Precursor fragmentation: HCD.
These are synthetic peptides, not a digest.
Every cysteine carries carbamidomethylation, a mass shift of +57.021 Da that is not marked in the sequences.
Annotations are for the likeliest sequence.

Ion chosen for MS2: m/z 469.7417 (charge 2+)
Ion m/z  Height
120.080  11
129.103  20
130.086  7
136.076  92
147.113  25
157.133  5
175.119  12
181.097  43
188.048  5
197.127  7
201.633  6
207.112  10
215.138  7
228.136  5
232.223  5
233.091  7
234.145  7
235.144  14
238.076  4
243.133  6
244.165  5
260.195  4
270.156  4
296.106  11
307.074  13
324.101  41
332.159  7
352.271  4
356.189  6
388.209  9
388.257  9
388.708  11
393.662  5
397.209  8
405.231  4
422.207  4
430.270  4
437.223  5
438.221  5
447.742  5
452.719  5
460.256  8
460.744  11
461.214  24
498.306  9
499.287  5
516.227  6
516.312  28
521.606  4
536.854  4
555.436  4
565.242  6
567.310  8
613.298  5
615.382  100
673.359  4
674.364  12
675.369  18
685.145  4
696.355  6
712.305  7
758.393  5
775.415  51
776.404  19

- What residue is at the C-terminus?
  Lysine, K.

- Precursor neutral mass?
  937.469 Da. Working: subtract the proton mass 1.00728 from the m/z, then multiply by 2.

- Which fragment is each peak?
  147.113 = y_1 | 260.195 = y_2 | 388.257 = y_3 | 516.312 = y_4 | 615.382 = y_5 | 775.415 = y_6 | 388.209 = y_6++ | 324.101 = b_2 | 129.103 = y_1-H2O | 130.086 = y_1-NH3 | 498.306 = y_4-H2O | 499.287 = y_4-NH3 | 758.393 = y_6-NH3 | 296.106 = a_2 | 460.744 = precursor-H2O++ | 228.136 = int. VQ | 136.076 = immonium Y

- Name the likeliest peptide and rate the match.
  YCVQQLK (confidence 0.99)

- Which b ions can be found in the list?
  b2.

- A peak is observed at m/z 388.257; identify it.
  m/z 388.257 is labelled y_3, which refers to the last 3 residues (QLK), charge 1+.

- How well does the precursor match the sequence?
  Calc. m/z 469.7418, error -0.3 ppm.